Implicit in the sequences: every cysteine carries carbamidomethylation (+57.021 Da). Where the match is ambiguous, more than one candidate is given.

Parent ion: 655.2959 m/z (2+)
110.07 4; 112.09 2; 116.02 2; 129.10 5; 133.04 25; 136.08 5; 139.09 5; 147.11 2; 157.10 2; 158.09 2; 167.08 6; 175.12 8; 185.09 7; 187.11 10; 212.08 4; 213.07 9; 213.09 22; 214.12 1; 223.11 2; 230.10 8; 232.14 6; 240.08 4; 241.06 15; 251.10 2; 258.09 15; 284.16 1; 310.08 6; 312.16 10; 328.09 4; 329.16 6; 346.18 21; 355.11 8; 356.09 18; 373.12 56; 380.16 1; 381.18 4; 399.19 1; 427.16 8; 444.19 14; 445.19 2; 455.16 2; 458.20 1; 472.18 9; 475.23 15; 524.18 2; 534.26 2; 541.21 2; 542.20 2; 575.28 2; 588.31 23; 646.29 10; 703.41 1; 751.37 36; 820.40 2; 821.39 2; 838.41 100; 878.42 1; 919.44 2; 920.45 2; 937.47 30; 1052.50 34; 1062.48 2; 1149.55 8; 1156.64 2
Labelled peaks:
* 112.09 = Imm-R-NH3
* 133.04 = a1
* 136.08 = Imm-Y
* 158.09 = y1-NH3
* 175.12 = y1
* 185.09 = int(PD-CO)
* 187.11 = int(VS)
* 213.09 = int(PD)
* 223.11 = int(SY-CO)
* 230.10 = a2
* 232.14 = y2
* 240.08 = b2-H2O
* 251.10 = int(SY)
* 258.09 = b2
* 312.16 = int(PDV)
* 329.16 = y3-NH3
* 346.18 = y3
* 355.11 = b3-H2O
* 373.12 = b3
* 399.19 = int(PDVS)
* 444.19 = a4
* 458.20 = y4-NH3
* 472.18 = b4
* 475.23 = y4
* 541.21 = b5-H2O
* 575.28 = y10 2+
* 588.31 = y5
* 646.29 = parent-H2O 2+
* 751.37 = y6
* 820.40 = y7-H2O
* 838.41 = y7
* 920.45 = y8-NH3
* 937.47 = y8
* 1052.50 = y9
* 1149.55 = y10
Possible sequences:
#1 CPDVSYIENGR (0.99)
Mods: only the fixed ones; Chemical formula: C54H84N16O20S; Theoretical neutral mass: 1308.5769 Da; Precursor mass error: +0.3 ppm; Protein: Sushi, von Willebrand factor type A, EGF and pentraxin domain-containing protein 1 (DPMN_153634, A0A9D4FP90); Taxon: Dreissena polymorpha; Observed mass: 1308.577 Da

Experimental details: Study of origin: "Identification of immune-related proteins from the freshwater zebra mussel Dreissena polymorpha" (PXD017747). Source species: Dreissena polymorpha. The protein sample was treated with trypsin for digestion. Acquisition was done on Q Exactive HF.